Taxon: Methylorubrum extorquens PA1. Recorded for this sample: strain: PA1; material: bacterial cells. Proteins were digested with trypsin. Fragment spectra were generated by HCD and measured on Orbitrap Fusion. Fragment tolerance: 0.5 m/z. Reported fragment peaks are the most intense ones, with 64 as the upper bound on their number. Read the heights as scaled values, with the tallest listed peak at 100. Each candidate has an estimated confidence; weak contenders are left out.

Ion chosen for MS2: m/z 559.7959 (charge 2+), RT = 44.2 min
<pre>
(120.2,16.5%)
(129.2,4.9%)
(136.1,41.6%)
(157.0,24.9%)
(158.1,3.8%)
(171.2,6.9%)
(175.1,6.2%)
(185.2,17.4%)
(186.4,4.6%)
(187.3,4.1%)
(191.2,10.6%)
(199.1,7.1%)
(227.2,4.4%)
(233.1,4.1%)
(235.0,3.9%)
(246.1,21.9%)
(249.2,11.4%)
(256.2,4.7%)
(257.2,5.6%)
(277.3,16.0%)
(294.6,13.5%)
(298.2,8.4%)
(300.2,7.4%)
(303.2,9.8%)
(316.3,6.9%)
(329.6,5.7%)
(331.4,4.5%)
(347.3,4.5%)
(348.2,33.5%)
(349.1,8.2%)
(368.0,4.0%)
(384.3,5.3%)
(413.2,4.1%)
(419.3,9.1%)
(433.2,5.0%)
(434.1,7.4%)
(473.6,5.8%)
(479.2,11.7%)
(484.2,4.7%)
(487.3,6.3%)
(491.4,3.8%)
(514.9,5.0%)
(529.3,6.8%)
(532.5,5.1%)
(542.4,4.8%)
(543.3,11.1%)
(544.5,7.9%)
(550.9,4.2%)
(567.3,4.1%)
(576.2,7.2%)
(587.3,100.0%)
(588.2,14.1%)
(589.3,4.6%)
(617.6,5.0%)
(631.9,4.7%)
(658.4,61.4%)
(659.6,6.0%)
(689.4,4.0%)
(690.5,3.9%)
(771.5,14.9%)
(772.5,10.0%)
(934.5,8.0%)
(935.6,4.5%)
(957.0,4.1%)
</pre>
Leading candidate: LAYLAPEDAR
Chance of being right: 99%
Other candidates: none in contention
Molecular formula: C50H79N13O16
Monoisotopic mass: 1117.5768 Da
Precursor error: +0.4 ppm
Share of listed intensity explained: 55%
Order not fixed by the main ion series: L1-A2, P6-D8
Ions assigned: {"immonium Y": 136.1, "a2 or y1-H2O": 157.0, "y1": 175.1, "b2": 185.2, "y2": 246.1, "y5(2+)": 294.6, "b3": 348.2, "a4": 433.2, "b5": 532.5, "y5": 587.3, "y5 isotope": 588.2, "y6": 658.4, "y6 isotope": 659.6, "y7": 771.5, "y8": 934.5, "y8 isotope": 935.6}